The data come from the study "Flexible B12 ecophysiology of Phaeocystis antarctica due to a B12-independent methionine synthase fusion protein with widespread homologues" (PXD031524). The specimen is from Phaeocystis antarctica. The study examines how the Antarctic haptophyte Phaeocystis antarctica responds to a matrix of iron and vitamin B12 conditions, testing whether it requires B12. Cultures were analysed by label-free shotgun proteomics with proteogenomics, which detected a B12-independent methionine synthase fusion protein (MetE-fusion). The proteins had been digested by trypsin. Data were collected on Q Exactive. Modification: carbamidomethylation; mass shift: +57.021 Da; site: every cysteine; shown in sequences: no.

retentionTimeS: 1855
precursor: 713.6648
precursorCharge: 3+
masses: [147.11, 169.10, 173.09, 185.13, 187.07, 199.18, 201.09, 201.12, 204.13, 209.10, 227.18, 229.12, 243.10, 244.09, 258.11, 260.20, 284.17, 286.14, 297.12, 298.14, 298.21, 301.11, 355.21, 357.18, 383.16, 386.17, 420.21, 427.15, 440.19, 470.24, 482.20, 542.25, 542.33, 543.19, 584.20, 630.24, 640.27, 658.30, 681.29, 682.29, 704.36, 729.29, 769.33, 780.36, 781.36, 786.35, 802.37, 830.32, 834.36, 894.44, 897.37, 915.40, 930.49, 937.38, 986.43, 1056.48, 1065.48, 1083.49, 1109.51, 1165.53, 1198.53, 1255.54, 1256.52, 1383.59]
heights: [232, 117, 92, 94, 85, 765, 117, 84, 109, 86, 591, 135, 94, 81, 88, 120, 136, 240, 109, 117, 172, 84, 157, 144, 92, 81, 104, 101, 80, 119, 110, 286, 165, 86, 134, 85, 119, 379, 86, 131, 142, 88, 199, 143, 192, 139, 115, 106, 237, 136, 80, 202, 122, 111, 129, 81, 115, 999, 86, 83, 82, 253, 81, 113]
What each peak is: 147.11 y1 +K, 284.17 y2 +H, 355.21 y3 +A, 470.24 y4 +D, 658.30 y6 +GM, 786.35 y7 +Q, 915.40 y8 +E, 986.43 y9 +A, 1083.49 y10 +P, 542.25 y10(2+), 1255.54 y12 +GD, 1383.59 y14 +GA, 227.18 b2 +IL, 298.21 b3 +A, 769.33 y7-NH3, 1065.48 y10-H2O, 199.18 a2, 169.10 internal PA, 173.09 internal AE-CO, 185.13 internal LA, 187.07 internal EG, 201.09 internal AE, 209.10 internal AH, 244.09 internal EGG, 258.11 internal EQ, 298.14 internal PAE, 301.11 internal GAGD, 386.17 internal AEQG
Peptide matches:
* ILAEGGAGSGAGDPAEQGMDAHK [99%]
Mods: none
Elemental formula: C87H139N27O34S
Calculated monoisotopic mass: 2137.9698 Da
Matched intensity: 59%
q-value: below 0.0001
Protein's organism: Phaeocystis antarctica
Order not fixed by the main ion series: E4-S9, G10-A11, G12-D13, G18-M19